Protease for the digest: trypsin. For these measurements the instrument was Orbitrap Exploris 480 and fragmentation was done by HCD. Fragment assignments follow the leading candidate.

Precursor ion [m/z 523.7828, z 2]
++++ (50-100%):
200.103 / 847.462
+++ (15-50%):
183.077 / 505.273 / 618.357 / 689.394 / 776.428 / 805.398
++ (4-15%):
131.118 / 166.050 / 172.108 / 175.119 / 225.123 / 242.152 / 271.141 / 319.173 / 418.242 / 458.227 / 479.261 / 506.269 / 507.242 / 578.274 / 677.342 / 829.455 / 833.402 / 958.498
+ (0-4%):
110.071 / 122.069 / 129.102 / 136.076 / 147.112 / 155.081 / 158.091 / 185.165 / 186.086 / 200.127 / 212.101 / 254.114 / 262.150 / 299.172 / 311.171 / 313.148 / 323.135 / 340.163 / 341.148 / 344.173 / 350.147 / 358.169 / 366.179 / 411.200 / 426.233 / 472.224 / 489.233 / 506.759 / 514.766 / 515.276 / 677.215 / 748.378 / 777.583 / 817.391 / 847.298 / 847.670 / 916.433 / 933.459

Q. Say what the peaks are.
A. 175.119 = y1+ | 262.150 = y2+ | 319.173 = y3+ | 418.242 = y4+ | 505.273 = y5+ | 618.357 = y6+ | 689.394 = y7+ | 776.428 = y8+ | 847.462 = y9+ | 200.103 = b2+ | 271.141 = b3+ | 358.169 = b4+ | 158.091 = y1-NH3+ | 829.455 = y9-H2O+ | 958.498 = y10-NH3+ | 479.261 = y10-H2O++ | 183.077 = b2-NH3+ | 254.114 = b3-NH3+ | 340.163 = b4-H2O+ | 341.148 = b4-NH3+ | 411.200 = b5-H2O+ | 172.108 = a2+

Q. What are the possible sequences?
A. AQASAISVGSR
How sure: almost certain
Likely co-fragmented peptide: LQGAVC(+57.02)GVSR, charge 2, m/z 523.78; its peaks: 242.152 = b2+ | 299.172 = b3+ | 578.274 = y5+ | 677.342 = y6+ | 748.378 = y7+ | 805.398 = y8+ | 933.459 = y9+